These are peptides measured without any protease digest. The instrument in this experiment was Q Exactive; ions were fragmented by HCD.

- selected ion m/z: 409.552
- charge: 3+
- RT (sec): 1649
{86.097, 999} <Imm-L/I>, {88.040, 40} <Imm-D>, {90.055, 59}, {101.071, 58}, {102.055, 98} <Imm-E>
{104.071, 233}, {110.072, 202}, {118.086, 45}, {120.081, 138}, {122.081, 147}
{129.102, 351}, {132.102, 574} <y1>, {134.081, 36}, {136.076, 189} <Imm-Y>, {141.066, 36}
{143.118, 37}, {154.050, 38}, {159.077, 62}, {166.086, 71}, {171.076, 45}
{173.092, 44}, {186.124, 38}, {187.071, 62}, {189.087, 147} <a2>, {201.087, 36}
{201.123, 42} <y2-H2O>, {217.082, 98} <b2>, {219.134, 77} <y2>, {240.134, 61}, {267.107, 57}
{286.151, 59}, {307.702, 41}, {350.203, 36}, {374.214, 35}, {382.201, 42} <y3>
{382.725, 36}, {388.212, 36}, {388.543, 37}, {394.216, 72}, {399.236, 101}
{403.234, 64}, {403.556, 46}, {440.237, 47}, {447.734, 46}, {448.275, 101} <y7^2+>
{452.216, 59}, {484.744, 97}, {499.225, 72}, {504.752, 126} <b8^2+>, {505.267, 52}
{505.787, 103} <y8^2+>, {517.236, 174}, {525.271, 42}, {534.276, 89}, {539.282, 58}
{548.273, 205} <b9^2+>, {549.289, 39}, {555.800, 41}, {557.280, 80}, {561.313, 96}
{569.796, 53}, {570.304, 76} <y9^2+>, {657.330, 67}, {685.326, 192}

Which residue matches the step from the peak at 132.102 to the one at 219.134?
The peaks are 87.032 apart, matching serine (S) with residue mass 87.032.

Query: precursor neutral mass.
1225.634 Da, i.e. (m/z − 1.00728) × 3.

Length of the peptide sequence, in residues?
10 residues.

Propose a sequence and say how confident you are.
SEDKRKTYSL [secure, 99%]

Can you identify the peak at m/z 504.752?
m/z 504.752 = b8^2+; the first 8 residues (SEDKRKTY), charge 2+.

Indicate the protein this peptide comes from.
1-phosphatidylinositol 3-phosphate 5-kinase (PIKFYVE, Q9Y2I7), residues 1034 to 1043.

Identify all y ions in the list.
y1, y2, y3, y7, y8 and y9.

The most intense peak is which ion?
The signal at m/z 86.097 corresponds to Imm-L/I, namely the immonium ion of leucine or isoleucine.